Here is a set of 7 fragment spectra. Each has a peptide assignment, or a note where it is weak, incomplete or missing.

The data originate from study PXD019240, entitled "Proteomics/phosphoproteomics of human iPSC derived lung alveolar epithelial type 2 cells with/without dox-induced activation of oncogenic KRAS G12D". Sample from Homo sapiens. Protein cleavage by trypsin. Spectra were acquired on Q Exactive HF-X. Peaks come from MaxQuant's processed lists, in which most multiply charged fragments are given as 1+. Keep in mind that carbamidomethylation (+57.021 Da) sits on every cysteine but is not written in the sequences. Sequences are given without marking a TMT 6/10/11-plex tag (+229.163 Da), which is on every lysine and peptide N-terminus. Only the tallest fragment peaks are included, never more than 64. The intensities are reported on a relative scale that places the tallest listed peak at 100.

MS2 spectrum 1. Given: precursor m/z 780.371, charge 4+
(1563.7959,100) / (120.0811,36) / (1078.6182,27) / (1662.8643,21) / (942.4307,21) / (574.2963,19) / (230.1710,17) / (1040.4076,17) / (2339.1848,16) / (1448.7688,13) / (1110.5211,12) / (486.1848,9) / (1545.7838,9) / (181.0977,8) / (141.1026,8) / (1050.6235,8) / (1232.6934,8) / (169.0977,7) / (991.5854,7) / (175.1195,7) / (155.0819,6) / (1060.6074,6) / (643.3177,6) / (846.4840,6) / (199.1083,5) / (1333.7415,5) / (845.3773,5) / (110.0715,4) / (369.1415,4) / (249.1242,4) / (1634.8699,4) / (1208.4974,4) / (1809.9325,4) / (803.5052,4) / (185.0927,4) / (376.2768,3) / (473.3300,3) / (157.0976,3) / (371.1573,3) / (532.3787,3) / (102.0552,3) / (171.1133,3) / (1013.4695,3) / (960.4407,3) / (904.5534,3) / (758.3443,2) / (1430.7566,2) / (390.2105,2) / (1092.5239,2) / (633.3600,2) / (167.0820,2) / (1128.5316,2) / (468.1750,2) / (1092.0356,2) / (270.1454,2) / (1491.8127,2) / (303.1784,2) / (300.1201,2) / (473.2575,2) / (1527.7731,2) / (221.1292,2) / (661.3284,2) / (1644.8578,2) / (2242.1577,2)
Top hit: SKETSSPGTDDVFTPAPSDS(ph)PSSQR (confidence 85%); else SKETSSPGTDDVFTPAPS(ph)DSPSSQR (confidence 15%)
Same sequence; the site is what is uncertain.
PTMs: phosphorylation on S20
Share of listed intensity explained: 87%
Backbone bonds with an ion: 16 of 24
Residues whose order the peaks leave open: S1-E3, P7-G8, P15-A16, P17-S20, P21-S22
Fragment ions for the first candidate:
m/z 102.0552: Imm-E
m/z 120.0811: Imm-F
m/z 141.1026: internal PA-CO
m/z 155.0819: internal PG
m/z 157.0976: internal SP-CO
m/z 167.0820: internal SP-H2O
m/z 169.0977: internal PA
m/z 171.1133: internal TP-CO
m/z 175.1195: y1
m/z 181.0977: internal TP-H2O
m/z 185.0927: internal SP
m/z 199.1083: internal TP
m/z 221.1292: internal FT-CO
m/z 230.1710: whole tag
m/z 249.1242: internal FT
m/z 270.1454: internal TPA
m/z 300.1201: internal PSD
m/z 303.1784: y2
m/z 371.1573: internal PGTD
m/z 390.2105: y3
m/z 486.1848: internal PGTDD
m/z 574.2963: y5
m/z 643.3177: y6-H3PO4
m/z 758.3443: y7-H3PO4
m/z 803.5052: b3
m/z 845.3773: y8-H3PO4
m/z 904.5534: b4
m/z 942.4307: y9-H3PO4
m/z 991.5854: b5
m/z 1013.4695: y10-H3PO4
m/z 1040.4076: y9
m/z 1050.6235: a6
m/z 1060.6074: b6-H2O
m/z 1078.6182: b6
m/z 1110.5211: y11-H3PO4
m/z 1208.4974: y11
m/z 1232.6934: b8
m/z 1333.7415: b9
m/z 1430.7566: b10-H2O
m/z 1448.7688: b10
m/z 1545.7838: b11-H2O
m/z 1563.7959: b11
m/z 1634.8699: a12
m/z 1644.8578: b12-H2O
m/z 1662.8643: b12
m/z 1809.9325: b13

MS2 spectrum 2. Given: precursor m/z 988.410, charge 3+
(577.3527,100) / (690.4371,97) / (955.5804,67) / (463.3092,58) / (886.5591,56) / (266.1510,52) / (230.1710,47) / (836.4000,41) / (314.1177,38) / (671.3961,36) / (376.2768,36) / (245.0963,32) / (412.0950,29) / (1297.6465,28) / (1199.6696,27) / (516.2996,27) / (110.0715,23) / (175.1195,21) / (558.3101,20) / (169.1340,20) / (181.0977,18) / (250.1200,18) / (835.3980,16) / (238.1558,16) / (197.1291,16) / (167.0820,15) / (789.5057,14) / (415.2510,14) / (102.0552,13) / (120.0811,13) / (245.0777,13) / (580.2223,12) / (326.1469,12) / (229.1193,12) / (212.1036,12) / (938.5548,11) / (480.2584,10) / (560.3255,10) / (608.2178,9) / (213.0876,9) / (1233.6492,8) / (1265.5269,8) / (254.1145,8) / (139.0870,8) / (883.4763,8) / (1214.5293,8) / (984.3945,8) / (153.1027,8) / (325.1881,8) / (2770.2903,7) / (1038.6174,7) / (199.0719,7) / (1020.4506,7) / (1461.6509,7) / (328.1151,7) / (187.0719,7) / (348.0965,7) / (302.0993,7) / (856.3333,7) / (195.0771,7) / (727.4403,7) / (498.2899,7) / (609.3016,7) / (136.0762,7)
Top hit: GQTPLT(ph)EGS(ph)EDLDGHSDPEESFAR (confidence 55%); else GQTPLT(ph)EGSEDLDGHS(ph)DPEESFAR (confidence 20%); else GQT(ph)PLT(ph)EGSEDLDGHSDPEESFAR (confidence 5%)
Same sequence; the site is what is uncertain.
Fragment ions for the first candidate:
m/z 102.0552: Imm-E
m/z 110.0715: Imm-H
m/z 120.0811: Imm-F
m/z 175.1195: y1
m/z 230.1710: whole tag
m/z 415.2510: b2
m/z 480.2584: y4
m/z 498.2899: b3-H2O
m/z 516.2996: b3
m/z 609.3016: y5
m/z 835.3980: y7

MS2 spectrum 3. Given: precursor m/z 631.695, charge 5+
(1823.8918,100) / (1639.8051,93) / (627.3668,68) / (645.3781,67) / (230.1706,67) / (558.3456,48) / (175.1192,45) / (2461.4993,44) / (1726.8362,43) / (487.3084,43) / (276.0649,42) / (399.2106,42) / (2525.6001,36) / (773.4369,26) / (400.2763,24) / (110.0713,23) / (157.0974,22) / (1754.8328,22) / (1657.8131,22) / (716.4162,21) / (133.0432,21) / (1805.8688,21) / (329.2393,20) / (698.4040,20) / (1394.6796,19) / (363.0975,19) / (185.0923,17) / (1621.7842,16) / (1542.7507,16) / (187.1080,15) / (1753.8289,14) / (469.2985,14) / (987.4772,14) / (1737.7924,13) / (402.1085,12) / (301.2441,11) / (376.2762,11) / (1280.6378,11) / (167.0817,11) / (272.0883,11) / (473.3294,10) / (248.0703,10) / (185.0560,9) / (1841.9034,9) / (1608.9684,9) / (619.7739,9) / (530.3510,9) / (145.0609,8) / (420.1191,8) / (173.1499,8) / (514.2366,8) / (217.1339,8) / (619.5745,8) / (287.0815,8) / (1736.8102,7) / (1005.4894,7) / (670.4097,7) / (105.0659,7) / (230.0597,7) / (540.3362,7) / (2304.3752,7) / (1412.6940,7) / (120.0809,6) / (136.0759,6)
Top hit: VASASAGSCDVPS(ph)PFNHRPGSHLDSHR (confidence 40%); else VASASAGSCDVPSPFNHRPGS(ph)HLDSHR (confidence 25%); else VASASAGS(ph)CDVPSPFNHRPGSHLDSHR (confidence 25%)
Same sequence; the site is what is uncertain.
Fragment ions for the first candidate:
m/z 110.0713: Imm-H
m/z 120.0809: Imm-F
m/z 133.0432: Imm-C(cam)
m/z 145.0609: internal GS
m/z 175.1192: y1
m/z 230.0597: internal SC-H2O
m/z 230.1706: whole tag
m/z 248.0703: internal SC
m/z 276.0649: internal CD
m/z 301.2441: a1
m/z 329.2393: b1
m/z 363.0975: internal SCD
m/z 399.2106: y3
m/z 400.2763: b2
m/z 420.1191: internal GSCD
m/z 469.2985: b3-H2O
m/z 487.3084: b3
m/z 514.2366: y4
m/z 530.3510: a4
m/z 540.3362: b4-H2O
m/z 558.3456: b4
m/z 627.3668: b5-H2O
m/z 645.3781: b5
m/z 698.4040: b6-H2O
m/z 716.4162: b6
m/z 773.4369: b7
m/z 987.4772: y9-H2O
m/z 1005.4894: y9
m/z 1280.6378: y11-H2O
m/z 1394.6796: y12-H2O
m/z 1412.6940: y12

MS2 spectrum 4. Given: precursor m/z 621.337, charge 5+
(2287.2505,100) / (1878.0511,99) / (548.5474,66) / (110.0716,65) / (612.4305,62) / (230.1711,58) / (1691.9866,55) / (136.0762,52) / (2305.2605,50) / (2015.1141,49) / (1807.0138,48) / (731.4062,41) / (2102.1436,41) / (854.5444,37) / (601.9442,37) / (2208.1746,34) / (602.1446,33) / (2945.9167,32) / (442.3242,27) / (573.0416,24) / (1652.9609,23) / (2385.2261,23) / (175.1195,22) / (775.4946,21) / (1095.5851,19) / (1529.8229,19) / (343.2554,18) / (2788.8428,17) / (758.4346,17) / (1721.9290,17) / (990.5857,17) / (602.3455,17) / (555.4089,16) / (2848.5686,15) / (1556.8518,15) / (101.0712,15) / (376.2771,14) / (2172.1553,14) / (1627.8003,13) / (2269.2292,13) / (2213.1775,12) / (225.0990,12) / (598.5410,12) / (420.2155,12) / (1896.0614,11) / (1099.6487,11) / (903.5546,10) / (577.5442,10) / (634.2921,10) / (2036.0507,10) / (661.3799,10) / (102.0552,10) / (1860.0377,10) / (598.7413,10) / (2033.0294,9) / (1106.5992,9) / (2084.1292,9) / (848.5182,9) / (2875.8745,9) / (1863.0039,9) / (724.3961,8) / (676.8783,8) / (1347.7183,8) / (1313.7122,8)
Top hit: IVIGYQSHADTATKSGS(ph)TTKNR (confidence 35%); else IVIGYQSHADTATKS(ph)GSTTKNR (confidence 30%); else IVIGYQSHADTAT(ph)KSGSTTKNR (confidence 20%); else IVIGYQSHADT(ph)ATKSGSTTKNR (confidence 15%)
Same sequence; the site is what is uncertain.
Fragment ions for the first candidate:
m/z 101.0712: Imm-Q
m/z 110.0716: Imm-H
m/z 136.0762: Imm-Y
m/z 175.1195: y1
m/z 230.1711: whole tag
m/z 343.2554: b1
m/z 442.3242: b2
m/z 555.4089: b3
m/z 612.4305: b4
m/z 775.4946: b5
m/z 848.5182: y5
m/z 903.5546: b6
m/z 990.5857: b7
m/z 1313.7122: b10
m/z 1691.9866: y12-H3PO4
m/z 1807.0138: y13-H3PO4
m/z 1878.0511: y14-H3PO4
m/z 2015.1141: y15-H3PO4
m/z 2102.1436: y16-H3PO4

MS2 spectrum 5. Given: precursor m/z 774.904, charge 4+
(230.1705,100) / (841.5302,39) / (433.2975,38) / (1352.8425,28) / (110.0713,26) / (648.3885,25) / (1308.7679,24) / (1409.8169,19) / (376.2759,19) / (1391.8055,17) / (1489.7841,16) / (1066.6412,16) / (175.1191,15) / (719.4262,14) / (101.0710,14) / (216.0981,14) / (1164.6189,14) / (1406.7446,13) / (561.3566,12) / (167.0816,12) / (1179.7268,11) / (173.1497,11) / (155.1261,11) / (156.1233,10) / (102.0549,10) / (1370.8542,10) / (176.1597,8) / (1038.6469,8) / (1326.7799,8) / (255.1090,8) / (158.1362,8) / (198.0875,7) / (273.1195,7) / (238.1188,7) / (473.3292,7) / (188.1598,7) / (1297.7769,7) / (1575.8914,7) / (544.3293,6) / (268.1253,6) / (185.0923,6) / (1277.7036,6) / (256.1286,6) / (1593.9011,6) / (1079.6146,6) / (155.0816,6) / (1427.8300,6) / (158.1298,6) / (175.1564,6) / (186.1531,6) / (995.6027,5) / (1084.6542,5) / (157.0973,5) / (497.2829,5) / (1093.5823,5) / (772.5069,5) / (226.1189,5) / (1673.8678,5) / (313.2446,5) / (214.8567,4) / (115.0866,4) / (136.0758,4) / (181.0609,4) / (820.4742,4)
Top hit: GQKS(ph)PGALETPSAAGSQGNTASQGK (confidence 99%)
PTMs: phosphorylation on S4
Share of listed intensity explained: 63%
Backbone bonds with an ion: 11 of 24
Residues whose order the peaks leave open: G1-K3, S4-G6, T10-N19
Fragment ions:
m/z 101.0710: Imm-Q
m/z 102.0549: Imm-E
m/z 198.0875: internal AGS-H2O
m/z 216.0981: internal AGS
m/z 226.1189: internal PGA
m/z 230.1705: whole tag
m/z 238.1188: internal PSA-H2O
m/z 255.1090: internal GSQ-H2O
m/z 256.1286: internal PSA
m/z 273.1195: internal GSQ
m/z 376.2759: y1
m/z 433.2975: y2
m/z 544.3293: y3-NH3
m/z 561.3566: y3
m/z 648.3885: y4
m/z 719.4262: y5
m/z 772.5069: b3
m/z 820.4742: y6
m/z 841.5302: b4-H3PO4
m/z 995.6027: b6-H3PO4
m/z 1066.6412: b7-H3PO4
m/z 1093.5823: b6
m/z 1164.6189: b7
m/z 1179.7268: b8-H3PO4
m/z 1277.7036: b8
m/z 1308.7679: b9-H3PO4
m/z 1406.7446: b9
m/z 1409.8169: b10-H3PO4
m/z 1489.7841: b10-H2O
m/z 1593.9011: b12-H3PO4
m/z 1673.8678: b12-H2O

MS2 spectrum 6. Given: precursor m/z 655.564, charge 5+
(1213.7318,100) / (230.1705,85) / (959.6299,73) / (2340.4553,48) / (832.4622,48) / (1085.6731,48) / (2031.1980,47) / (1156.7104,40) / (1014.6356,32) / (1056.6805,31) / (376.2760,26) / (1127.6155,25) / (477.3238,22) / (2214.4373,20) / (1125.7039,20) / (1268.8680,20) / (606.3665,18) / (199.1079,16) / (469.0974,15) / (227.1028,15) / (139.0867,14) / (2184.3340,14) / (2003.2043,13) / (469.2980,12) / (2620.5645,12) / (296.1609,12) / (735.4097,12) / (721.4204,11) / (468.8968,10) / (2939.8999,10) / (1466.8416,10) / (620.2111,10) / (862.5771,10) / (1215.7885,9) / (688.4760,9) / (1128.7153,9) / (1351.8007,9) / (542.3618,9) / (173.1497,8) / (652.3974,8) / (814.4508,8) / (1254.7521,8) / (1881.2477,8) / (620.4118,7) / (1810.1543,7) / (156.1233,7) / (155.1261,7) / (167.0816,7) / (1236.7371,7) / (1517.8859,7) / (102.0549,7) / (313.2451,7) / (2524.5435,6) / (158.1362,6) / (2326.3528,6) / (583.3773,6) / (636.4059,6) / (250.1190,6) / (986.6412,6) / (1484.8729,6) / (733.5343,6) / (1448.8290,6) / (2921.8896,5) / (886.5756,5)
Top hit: TKPTQAAGPSS(ph)PQKPPTPEETK (confidence 80%); else TKPTQAAGPS(ph)SPQKPPTPEETK (confidence 20%)
Same sequence; the site is what is uncertain.
Fragment ions for the first candidate:
m/z 102.0549: Imm-E
m/z 230.1705: whole tag
m/z 296.1609: internal PPT
m/z 376.2760: y1
m/z 477.3238: y2
m/z 583.3773: internal PQK
m/z 606.3665: y3
m/z 688.4760: b2
m/z 735.4097: y4
m/z 814.4508: y5-H2O
m/z 832.4622: y5
m/z 886.5756: b4
m/z 986.6412: a5
m/z 1014.6356: b5
m/z 1085.6731: b6
m/z 1127.6155: y8
m/z 1128.7153: a7
m/z 1156.7104: b7
m/z 1213.7318: b8
m/z 1466.8416: b11-H3PO4
m/z 1484.8729: y9

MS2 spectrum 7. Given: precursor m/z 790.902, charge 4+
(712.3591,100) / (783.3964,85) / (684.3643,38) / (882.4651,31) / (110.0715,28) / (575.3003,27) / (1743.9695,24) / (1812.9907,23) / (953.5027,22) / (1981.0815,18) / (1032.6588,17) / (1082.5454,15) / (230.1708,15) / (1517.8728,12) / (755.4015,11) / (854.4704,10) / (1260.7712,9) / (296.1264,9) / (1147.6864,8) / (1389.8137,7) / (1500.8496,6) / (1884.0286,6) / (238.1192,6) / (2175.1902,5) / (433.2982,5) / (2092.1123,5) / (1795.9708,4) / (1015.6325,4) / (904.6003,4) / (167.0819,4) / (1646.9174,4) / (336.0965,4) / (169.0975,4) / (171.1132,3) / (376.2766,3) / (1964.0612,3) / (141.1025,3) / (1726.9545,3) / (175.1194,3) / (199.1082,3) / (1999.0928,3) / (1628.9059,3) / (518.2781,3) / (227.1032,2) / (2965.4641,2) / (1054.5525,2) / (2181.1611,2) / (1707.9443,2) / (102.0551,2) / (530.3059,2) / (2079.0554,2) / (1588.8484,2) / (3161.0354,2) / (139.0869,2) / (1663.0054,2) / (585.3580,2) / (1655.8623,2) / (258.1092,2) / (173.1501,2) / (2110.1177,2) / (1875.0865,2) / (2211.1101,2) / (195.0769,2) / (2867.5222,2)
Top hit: SGGSGHAVAEPAS(ph)PEQELDQNKGK (confidence 99%)
PTMs: phosphorylation on S13
Share of listed intensity explained: 89%
Backbone bonds with an ion: 17 of 23
Residues whose order the peaks leave open: S1-S4, P11-S13, N21-K22
Fragment ions:
m/z 102.0551: Imm-E
m/z 110.0715: Imm-H
m/z 141.1025: internal PA-CO
m/z 169.0975: internal PA
m/z 171.1132: internal AV
m/z 199.1082: internal EP-CO
m/z 227.1032: internal EP
m/z 230.1708: whole tag
m/z 258.1092: internal EQ
m/z 336.0965: internal PAS(ph)
m/z 376.2766: y1
m/z 433.2982: y2
m/z 518.2781: b4
m/z 575.3003: b5
m/z 684.3643: a6
m/z 712.3591: b6
m/z 755.4015: a7
m/z 783.3964: b7
m/z 854.4704: a8
m/z 882.4651: b8
m/z 904.6003: y4
m/z 953.5027: b9
m/z 1015.6325: y5-NH3
m/z 1032.6588: y5
m/z 1054.5525: a10
m/z 1082.5454: b10
m/z 1147.6864: y6
m/z 1260.7712: y7
m/z 1389.8137: y8
m/z 1500.8496: y9-NH3
m/z 1517.8728: y9
m/z 1628.9059: y10-H2O
m/z 1646.9174: y10
m/z 1726.9545: y11-NH3
m/z 1743.9695: y11
m/z 1812.9907: y12-H3PO4
m/z 1884.0286: y13-H3PO4
m/z 1981.0815: y14-H3PO4
m/z 2079.0554: y14
m/z 2110.1177: y15-H3PO4
m/z 2181.1611: y16-H3PO4